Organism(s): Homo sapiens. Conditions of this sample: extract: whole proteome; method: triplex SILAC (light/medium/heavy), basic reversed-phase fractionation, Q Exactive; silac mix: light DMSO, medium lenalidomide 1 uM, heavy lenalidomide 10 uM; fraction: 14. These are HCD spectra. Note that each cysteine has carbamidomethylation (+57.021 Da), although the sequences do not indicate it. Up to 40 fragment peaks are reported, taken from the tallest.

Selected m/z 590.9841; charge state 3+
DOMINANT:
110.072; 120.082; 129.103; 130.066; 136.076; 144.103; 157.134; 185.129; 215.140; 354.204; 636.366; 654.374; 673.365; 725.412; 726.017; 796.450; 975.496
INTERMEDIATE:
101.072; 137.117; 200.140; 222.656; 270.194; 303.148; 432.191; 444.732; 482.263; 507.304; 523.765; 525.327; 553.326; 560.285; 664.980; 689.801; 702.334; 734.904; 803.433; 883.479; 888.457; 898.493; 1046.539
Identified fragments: 303.148 (y2 +HF), 432.191 (y3 +E), 560.285 (y4 +K), 673.365 (y5 +L), 888.457 (y7 +SQ), 444.732 (y7++), 975.496 (y8 +S), 1046.539 (y9 +A), 523.765 (y9++), 270.194 (b2 +RI), 553.326 (b4 +PW), 654.374 (b5 +T), 725.412 (b6 +A), 796.450 (b7 +A), 883.479 (b8 +S), 734.904 (b13++), 803.433 (b14++ +H), 636.366 (b5-H2O), 354.204 (b6-H2O++), 101.072 (imm(Q)), 110.072 (imm(H)), 120.082 (imm(F))
Ranked matches: {"RIPWTAASSQLKEHF": "confident, 99%"}
Theoretical neutral mass: 1769.9213 Da | Precursor error: +5.2 ppm | Backbone bonds with an ion: 11 of 14 | Protein: SRA stem-loop-interacting RNA-binding protein, mitochondrial (SLIRP, Q9GZT3) | Location: 25-39 | Measured neutral mass: 1769.930 Da | Order not fixed by the main ion series: R1-I2, P3-W4, S9-Q10